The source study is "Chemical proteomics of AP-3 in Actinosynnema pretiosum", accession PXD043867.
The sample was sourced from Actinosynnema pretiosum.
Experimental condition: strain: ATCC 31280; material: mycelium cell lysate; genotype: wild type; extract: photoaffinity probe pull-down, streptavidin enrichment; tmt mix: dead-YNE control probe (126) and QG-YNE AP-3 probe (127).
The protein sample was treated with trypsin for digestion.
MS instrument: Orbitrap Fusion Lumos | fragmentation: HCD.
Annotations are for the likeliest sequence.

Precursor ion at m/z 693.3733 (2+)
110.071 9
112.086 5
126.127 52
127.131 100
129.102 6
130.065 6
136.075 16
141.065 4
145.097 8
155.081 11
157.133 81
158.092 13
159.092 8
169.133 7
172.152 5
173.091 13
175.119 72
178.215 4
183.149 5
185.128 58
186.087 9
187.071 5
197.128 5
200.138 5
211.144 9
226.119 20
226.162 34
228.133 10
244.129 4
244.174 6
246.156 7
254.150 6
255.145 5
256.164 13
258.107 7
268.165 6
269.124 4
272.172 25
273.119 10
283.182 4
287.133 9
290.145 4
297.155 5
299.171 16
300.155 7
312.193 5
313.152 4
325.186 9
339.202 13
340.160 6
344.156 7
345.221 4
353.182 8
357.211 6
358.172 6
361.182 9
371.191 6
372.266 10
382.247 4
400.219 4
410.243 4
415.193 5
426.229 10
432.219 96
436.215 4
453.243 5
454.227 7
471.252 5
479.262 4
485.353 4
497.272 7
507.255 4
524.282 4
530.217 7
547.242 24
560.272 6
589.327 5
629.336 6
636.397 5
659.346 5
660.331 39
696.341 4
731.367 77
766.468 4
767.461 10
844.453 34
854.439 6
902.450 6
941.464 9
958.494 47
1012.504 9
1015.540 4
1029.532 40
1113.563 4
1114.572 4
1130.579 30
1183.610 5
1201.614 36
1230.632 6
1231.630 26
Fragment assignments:
- y1 +R, 175.12
- y2 +D, 290.15
- y3 +A, 361.18
- y4 +A, 432.22
- y5 +D, 547.24
- y6 +L, 660.33
- y7 +A, 731.37
- y8 +L, 844.45
- y9 +N, 958.49
- y10 +A, 1029.53
- y11 +T, 1130.58
- y12 +A, 1201.61
- b2 +AI, 185.13
- b3 +A, 256.16
- b4 +T, 357.21
- y1-NH3, 158.09
- y2-NH3, 273.12
- y3-NH3, 344.16
- y4-NH3, 415.19
- y5-NH3, 530.22
- y9-NH3, 941.46
- y10-NH3, 1012.50
- y12-H2O, 1183.61
- b4-H2O, 339.20
- b5-H2O, 410.24
- b6-H2O, 524.28
- a2, 157.13
- internal-AT-CO, 145.10
- internal-AT-H2O, 155.08
- internal-AT, 173.09
- internal-AN, 186.09
- internal-DA, 187.07
- internal-NL-CO, 200.14
- internal-ATA-H2O, 226.12
- internal-NL, 228.13
- internal-ATA, 244.13
- internal-DAA, 258.11
- internal-TAN-H2O, 269.12
- internal-TAN, 287.13
- internal-ANL, 299.17
- internal-ALD, 300.16
- internal-ATAN, 358.17
- internal-ALDA, 371.19
- internal-TANL, 400.22
- imm(R-NH3), 112.09
Peptide candidates:
  AIATANLALDAADR (prob. 99%)
Modified residues: none | Chemical formula: C58H100N18O21 | Monoisotopic mass: 1384.7310 Da | Precursor error: +0.7 ppm | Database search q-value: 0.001 | From protein: 2,3-bisphosphoglycerate-dependent phosphoglycerate mutase (gpmA, A0AA45R278) | Location: 63-76 | Organism: Actinosynnema pretiosum | Precursor neutral mass: 1384.732 Da